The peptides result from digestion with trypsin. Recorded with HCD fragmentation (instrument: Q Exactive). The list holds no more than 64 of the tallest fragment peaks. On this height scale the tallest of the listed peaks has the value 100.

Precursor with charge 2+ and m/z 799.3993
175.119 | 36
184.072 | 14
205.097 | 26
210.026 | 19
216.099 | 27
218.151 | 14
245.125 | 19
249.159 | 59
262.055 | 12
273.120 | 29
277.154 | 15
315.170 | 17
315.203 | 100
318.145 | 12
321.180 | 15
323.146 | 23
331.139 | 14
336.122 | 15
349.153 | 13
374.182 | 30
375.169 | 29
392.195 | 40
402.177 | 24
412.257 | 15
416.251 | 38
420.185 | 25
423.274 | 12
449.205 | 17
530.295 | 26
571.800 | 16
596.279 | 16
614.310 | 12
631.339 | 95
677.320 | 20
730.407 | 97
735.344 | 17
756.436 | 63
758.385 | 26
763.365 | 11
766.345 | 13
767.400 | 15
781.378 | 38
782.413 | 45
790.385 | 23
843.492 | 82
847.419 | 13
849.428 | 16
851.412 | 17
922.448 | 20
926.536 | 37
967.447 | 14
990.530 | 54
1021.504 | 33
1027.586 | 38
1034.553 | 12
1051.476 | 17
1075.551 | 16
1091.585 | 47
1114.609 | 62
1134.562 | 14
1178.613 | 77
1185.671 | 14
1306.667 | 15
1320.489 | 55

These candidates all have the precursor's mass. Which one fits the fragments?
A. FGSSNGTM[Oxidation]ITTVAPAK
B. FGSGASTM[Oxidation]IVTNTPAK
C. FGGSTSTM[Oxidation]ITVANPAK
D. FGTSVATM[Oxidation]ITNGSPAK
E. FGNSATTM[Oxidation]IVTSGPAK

Option: B; peptide: FGSGASTM[Oxidation]IVTNTPAK. Matched b and y ion counts: 4 for A, 15 for B, 4 for C, 3 for D and 3 for E.

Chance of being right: 0.99
Marked peaks:
- y(2), 218.15
- y(3), 315.20
- y(4), 416.25
- y(5), 530.30
- y(6), 631.34
- y(7), 730.41
- y(8), 843.49
- y(9), 990.53
- y(10), 1091.59
- y(11), 1178.61
- y(13), 1306.67
- b(2), 205.10
- b(4), 349.15
- b(5), 420.19
- b(10), 967.45
- y(6)-NH3, 614.31
- y(9)-CH4SO, 926.54
- y(11)-CH4SO, 1114.61
- b(4)-H2O, 331.14
- b(5)-H2O, 402.18
- a(5), 392.20
- precursor-CH4SO++, 767.40
- precursor-H2O++, 790.39
- int(TN), 216.10
- int(GSGA), 273.12
- int(STM[Oxidation]), 336.12
- int(STM[Oxidation]I), 449.21